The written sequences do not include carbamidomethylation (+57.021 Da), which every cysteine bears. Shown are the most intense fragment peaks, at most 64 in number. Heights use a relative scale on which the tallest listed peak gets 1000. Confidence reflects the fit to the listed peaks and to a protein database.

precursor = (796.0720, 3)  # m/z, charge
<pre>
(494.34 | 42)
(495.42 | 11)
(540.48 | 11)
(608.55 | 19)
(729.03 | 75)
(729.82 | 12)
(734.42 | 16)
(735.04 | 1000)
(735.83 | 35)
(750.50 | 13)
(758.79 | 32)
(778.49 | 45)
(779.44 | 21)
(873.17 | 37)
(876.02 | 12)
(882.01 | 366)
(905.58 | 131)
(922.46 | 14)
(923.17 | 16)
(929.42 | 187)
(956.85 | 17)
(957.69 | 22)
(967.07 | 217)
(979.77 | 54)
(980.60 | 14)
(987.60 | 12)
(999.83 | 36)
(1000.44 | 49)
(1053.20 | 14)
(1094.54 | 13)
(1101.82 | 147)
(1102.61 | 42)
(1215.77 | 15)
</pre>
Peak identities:
y(8)++: 494.34
y(18)+++: 735.04
y(14)++: 873.17
y(16)++: 979.77
y(18)++: 1101.82
Putative peptide: LAPFNVTLQHYDPINQQDHK[+8.0142] (prob. 90%)
Mods: a heavy SILAC label on K20; Elemental formula: C101[13C]6H160N28[15N]2O32; Calculated mass: 2385.1957 Da; Error: -0.6 ppm; Matched intensity: 47%; Bonds covered: 4 of 19; Organism: Staphylococcus aureus

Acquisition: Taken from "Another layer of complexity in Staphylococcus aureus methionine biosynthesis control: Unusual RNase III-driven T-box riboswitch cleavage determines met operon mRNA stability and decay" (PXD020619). Source organism: Staphylococcus aureus subsp. aureus str. Newman. The peptides come from proteins digested with trypsin. The fragmentation method was CID. Low-resolution MS/MS; allow 0.5 m/z on fragment masses.